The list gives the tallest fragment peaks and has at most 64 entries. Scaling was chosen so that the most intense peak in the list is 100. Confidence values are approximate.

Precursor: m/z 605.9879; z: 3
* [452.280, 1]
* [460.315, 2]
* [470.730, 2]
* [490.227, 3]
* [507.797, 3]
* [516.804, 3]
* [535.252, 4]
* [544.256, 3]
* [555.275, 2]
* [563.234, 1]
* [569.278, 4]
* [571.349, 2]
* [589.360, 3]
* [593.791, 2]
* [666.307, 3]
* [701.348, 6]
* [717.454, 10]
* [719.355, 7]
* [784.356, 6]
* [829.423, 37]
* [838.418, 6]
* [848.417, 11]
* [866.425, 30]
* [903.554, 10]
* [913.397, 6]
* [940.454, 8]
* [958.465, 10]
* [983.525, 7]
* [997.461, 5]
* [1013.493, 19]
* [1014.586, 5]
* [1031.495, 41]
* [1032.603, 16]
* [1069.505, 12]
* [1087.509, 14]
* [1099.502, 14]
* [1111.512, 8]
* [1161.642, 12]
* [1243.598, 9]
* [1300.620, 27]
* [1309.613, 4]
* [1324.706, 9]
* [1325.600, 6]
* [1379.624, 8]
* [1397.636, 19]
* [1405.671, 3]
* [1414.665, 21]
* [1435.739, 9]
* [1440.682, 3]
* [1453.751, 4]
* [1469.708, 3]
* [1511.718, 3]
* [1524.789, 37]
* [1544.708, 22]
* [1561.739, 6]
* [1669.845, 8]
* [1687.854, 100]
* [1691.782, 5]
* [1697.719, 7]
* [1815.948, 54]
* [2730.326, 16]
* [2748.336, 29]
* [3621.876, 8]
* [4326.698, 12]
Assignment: KYAEYEESVKEILSK
Probability correct: 0.99
Molecular formula: C82H130N18O28 | Share of listed intensity explained: 41% | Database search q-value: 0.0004 | Protein: Methenyltetrahydrofolate cyclohydrolase (5,10-methenyltetrahydrofolate 5-hydrolase) (fchA, Q189R9) | Residues: 51-65 | Measured neutral mass: 1814.942 Da | Stretches of unproven order: S8-V9, I12-S14
Peak identities:
mz,ion
460.315,y4
589.360,y5
717.454,y6
903.554,y8
452.280,y8++
1032.603,y9
516.804,y9++
1161.642,y10
1324.706,y11
1453.751,y12
1524.789,y13
1687.854,y14
784.356,b6
913.397,b7
1099.502,b9
1669.845,b14
571.349,y5-H2O
1014.586,y9-H2O
507.797,y9-H2O++
1435.739,y12-H2O
1815.948,precursor

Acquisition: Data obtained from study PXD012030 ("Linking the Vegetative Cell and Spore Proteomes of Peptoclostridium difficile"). Organism(s): Clostridioides difficile 630. The study compares the proteomes of Peptoclostridium difficile vegetative cells and spores. 15N-labelled vegetative cells are mixed with unlabelled spores for relative quantification of proteins shared or specific to each cell form. The sample: strain: 630; method: 15N metabolic labelling; ZIC-HILIC fractionation; nanoLC FT-ICR MS/MS. Protein digestion was performed with trypsin.